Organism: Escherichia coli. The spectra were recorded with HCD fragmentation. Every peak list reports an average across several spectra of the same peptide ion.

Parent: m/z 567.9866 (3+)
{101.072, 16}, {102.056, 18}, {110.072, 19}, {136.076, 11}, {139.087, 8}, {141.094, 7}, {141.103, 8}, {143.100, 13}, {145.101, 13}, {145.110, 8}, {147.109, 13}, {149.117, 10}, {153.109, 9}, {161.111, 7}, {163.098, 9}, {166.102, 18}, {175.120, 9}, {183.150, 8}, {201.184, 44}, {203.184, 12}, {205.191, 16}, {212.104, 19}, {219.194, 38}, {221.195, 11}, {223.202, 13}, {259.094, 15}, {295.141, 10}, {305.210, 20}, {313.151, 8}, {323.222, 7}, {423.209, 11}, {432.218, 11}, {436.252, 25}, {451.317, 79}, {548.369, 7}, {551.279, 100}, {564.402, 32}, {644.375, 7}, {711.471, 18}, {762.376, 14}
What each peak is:
  451.32 y1
  564.40 y2
  711.47 y3
  436.25 b1
  551.28 b2
  762.38 b4
  295.14 int PNT-H2O
  313.15 int PNT
  101.07 imm Q
  305.21 tag ion
Candidates, best first: {"(itraq8)-MDPNTQFLK(itraq8)": "99%"}
PTMs: an iTRAQ 8-plex tag on the N-terminus and an iTRAQ 8-plex tag on K9; Formula: C62[13C]14H124N18[15N]2O21S; Calculated mass: 1700.9381 Da; Bond coverage: 6 of 8; Protein's organism: Escherichia coli; Order taken from the database: P3-N4, T5-Q6